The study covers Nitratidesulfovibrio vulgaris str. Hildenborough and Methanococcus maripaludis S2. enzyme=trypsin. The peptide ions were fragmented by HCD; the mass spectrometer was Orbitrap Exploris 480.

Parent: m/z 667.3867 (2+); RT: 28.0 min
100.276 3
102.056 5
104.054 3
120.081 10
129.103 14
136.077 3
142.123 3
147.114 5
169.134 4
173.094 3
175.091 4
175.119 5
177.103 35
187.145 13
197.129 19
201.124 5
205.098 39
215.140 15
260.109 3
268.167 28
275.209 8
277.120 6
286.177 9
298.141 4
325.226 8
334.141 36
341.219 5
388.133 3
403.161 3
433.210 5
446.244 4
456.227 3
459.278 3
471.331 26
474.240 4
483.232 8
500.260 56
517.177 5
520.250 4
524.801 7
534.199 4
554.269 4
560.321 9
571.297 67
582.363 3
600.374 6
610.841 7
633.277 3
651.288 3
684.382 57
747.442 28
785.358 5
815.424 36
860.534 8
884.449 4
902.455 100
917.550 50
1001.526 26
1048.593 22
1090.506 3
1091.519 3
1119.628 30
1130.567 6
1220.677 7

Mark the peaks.
* 102.056 = E immonium
* 104.054 = M immonium
* 120.081 = F immonium
* 129.103 = y1-H2O
* 147.114 = y1
* 187.145 = a2
* 197.129 = b2-H2O
* 215.140 = b2
* 260.109 = internal AMG
* 268.167 = b3-H2O
* 275.209 = y2
* 286.177 = b3
* 325.226 = internal PVK
* 446.244 = a5
* 456.227 = b5-H2O
* 459.278 = y8++
* 471.331 = y4
* 474.240 = b5
* 524.801 = y9++
* 560.321 = y10++
* 582.363 = y5-H2O
* 600.374 = y5
* 610.841 = y11++
* 747.442 = y6
* 860.534 = y7
* 917.550 = y8
* 1048.593 = y9
* 1119.628 = y10
* 1220.677 = y11

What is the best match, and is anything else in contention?
LTAMGIFEPVKK
Probability correct: 99%
Probably mixed in: GFEVSMIAPNNR/2 at m/z 667.83, with y1 175.119, b2 205.098, b3 334.141, b4 433.210, y4 500.260, y5 571.297, b6 651.288, y6 684.382, y7 815.424, y8 902.455, y9 1001.526, y10 1130.567